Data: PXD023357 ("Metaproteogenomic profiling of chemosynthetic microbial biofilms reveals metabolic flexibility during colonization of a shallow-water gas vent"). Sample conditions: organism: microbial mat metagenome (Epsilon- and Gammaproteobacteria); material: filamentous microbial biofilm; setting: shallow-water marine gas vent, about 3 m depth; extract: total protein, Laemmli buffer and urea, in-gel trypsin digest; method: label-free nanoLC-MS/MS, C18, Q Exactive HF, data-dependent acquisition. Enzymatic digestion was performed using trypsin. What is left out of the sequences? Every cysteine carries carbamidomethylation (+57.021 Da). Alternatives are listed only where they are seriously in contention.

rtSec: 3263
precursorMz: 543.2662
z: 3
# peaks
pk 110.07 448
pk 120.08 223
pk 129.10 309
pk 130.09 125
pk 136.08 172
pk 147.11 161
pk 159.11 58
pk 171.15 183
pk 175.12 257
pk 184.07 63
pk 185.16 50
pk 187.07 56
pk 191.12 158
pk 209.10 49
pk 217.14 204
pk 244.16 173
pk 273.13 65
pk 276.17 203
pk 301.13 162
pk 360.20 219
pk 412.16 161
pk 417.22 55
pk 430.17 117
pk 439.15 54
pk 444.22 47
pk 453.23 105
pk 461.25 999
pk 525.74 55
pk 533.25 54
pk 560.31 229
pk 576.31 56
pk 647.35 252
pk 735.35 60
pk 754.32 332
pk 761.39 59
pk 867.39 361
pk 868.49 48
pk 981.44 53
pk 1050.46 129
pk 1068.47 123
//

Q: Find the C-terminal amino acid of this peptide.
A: Arginine, i.e. R.

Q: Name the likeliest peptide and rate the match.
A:
1) MIAHN(deam)GEINSVTANR - fairly high, 95%

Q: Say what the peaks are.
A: immonium H = 110.07, y1 = 175.12, internal GE = 187.07, internal AH = 209.10, a2 = 217.14, y3 = 360.20, internal HN(deam)GE = 439.15, y4-NH3 = 444.22, b4 = 453.23, y4 = 461.25, b10-H2O^2+ = 525.74, y5 = 560.31, y6 = 647.35, b7 = 754.32, y7 = 761.39, b9 = 981.44, b10-H2O = 1050.46, b10 = 1068.47